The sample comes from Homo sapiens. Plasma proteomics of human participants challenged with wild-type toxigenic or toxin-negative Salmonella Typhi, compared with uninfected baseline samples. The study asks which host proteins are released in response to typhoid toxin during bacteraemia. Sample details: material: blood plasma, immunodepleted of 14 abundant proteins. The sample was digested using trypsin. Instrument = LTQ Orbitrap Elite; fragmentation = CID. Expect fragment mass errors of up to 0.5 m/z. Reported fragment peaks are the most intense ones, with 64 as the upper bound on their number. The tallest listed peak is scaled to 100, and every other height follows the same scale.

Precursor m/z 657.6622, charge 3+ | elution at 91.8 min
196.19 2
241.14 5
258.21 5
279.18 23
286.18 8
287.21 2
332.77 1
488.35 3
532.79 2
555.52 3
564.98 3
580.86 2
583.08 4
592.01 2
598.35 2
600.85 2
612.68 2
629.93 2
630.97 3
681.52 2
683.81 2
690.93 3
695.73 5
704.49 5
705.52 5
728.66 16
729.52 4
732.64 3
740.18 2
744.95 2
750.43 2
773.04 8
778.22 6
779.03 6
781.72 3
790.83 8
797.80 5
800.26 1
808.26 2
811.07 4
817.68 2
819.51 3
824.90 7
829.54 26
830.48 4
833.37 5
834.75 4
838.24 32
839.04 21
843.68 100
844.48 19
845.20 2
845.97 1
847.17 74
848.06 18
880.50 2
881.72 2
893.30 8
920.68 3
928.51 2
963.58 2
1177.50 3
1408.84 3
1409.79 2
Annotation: 258.21 is a_2; 279.18 is y_2; 286.18 is b_2; 728.66 is y_12(2+); 778.22 is y_13(2+); 790.83 is b_13(2+); 838.24 is b_14-18(2+); 843.68 is y_14(2+); 847.17 is b_14(2+); 893.30 is y_15(2+)
Sequences that fit:
* WVMVPM(ox)MSLHHLTIPY - tentative, 55%
* WVMVPMM(ox)SLHHLTIPY - tentative, 40%
Precursor neutral mass: 1969.965 Da